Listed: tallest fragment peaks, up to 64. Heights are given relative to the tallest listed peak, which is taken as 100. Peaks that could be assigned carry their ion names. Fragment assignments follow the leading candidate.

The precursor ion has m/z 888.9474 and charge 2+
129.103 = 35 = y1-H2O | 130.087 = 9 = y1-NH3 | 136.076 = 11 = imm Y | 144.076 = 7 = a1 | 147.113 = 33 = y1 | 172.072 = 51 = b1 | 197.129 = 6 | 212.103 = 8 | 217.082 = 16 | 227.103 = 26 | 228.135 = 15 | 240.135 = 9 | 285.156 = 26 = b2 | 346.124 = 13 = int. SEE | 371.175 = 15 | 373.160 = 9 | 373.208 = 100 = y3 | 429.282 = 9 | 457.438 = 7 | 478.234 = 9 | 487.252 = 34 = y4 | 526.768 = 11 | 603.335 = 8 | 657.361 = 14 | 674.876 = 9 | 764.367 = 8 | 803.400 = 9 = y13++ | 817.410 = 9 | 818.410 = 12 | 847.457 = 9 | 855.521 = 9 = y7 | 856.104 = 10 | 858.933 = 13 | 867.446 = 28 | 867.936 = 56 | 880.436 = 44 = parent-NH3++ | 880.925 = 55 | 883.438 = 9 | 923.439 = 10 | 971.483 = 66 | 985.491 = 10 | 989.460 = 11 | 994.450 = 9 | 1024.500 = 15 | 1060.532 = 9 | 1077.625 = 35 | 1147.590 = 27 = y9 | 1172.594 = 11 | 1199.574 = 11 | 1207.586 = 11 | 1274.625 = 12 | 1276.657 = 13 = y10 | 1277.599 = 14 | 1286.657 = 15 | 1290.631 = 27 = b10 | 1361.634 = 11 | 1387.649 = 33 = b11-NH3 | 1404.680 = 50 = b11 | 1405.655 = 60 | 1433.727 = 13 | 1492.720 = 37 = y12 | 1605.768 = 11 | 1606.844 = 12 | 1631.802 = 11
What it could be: {"(+43.01)-QLSEEYERIVNPEK": 0.99}
Mods: carbamylation on the N-terminus | Formula: C76H121N21O28 | Monoisotopic mass: 1775.8690 Da | Error: +6.3 ppm | Share of listed intensity explained: 43% | Cleavages seen: 8 of 13 | Neutral mass: 1775.880 Da

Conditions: This one is from Homo sapiens. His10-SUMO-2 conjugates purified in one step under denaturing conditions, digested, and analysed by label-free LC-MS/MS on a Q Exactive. The sample: strain: U2OS; treatment: untreated; time: 0 h; extract: His10-SUMO-2 conjugate purification (denaturing). enzyme=trypsin. The data were collected using HCD fragmentation.